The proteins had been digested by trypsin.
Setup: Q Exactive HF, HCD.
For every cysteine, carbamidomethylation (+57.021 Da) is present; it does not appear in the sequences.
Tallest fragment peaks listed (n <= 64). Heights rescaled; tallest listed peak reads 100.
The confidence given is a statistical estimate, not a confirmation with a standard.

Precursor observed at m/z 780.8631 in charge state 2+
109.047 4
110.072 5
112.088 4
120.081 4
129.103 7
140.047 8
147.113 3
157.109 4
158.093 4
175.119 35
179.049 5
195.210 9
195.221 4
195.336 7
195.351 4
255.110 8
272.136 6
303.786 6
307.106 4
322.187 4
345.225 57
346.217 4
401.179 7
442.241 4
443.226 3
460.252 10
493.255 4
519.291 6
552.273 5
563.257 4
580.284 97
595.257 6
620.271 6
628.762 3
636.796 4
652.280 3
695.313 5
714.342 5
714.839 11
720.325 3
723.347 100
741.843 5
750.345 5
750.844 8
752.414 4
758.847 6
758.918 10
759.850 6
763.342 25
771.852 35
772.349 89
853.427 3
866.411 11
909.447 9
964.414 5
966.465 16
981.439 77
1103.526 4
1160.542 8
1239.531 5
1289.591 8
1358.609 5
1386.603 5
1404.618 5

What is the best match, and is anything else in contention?
DREGHGTIDSGNFR (confidence 99%)

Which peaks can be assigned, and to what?
110.072  immonium H
112.088  immonium R-NH3
120.081  immonium F
157.109  y1-H2O
158.093  y1-NH3
175.119  y1
255.110  b2-NH3
272.136  b2
322.187  y2
401.179  b3
493.255  y4
580.284  y5
595.257  b5
620.271  b12²⁺
652.280  b6
695.313  y6
714.342  y13-H2O²⁺
714.839  y13-NH3²⁺
723.347  y13²⁺
771.852  p-H2O²⁺
772.349  p-NH3²⁺
866.411  b8
909.447  y8
964.414  b9-NH3
966.465  y9
981.439  b9
1103.526  y10
1160.542  y11
1239.531  b12
1289.591  y12
1358.609  a13
1386.603  b13